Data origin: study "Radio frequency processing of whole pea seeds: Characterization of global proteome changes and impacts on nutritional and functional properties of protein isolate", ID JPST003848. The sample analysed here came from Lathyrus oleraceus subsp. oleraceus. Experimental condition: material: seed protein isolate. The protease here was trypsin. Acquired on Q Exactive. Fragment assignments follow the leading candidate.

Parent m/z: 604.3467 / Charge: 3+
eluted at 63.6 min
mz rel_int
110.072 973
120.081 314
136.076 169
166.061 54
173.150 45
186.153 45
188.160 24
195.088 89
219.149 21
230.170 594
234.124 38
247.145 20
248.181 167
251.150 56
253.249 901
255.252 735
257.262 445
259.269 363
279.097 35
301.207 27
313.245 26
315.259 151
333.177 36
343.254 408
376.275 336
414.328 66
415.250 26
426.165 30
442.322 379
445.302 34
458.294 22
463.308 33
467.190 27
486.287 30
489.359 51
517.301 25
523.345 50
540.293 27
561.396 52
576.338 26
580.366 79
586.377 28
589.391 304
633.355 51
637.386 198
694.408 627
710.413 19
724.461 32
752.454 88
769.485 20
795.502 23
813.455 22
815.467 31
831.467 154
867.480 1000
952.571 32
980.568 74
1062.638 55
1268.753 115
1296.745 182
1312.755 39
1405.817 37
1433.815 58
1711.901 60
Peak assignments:
- 376.28: y1 +K[+229.1629]
- 523.35: y2 +F
- 580.37: y3 +G
- 637.39: y4 +G
- 694.41: y5 +G
- 831.47: y6 +H
- 343.25: b1 +[+229.1629]-L
- 442.32: b2 +V
- 589.39: b3 +F
- 752.45: b4 +Y
- 867.48: b5 +D
- 980.57: b6 +L
- 315.26: a1
- 414.33: a2
- 561.40: a3
- 724.46: a4
- 952.57: a6
- 195.09: int. HG
- 219.15: int. VF-CO
- 247.15: int. VF
- 251.15: int. LH
- 279.10: int. YD
- 426.17: int. FYD
- 110.07: H immonium
- 120.08: F immonium
- 136.08: Y immonium
- 230.17: whole tag
Proposed peptides: {"[+229.1629]-LVFYDLHGGGFK[+229.1629]": "confident"}
Cleavages seen: 11 of 11
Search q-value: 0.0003
Protein: Lysine--tRNA ligase (KIW84_014071, A0A9D5GYN3)
Order taken from the database: none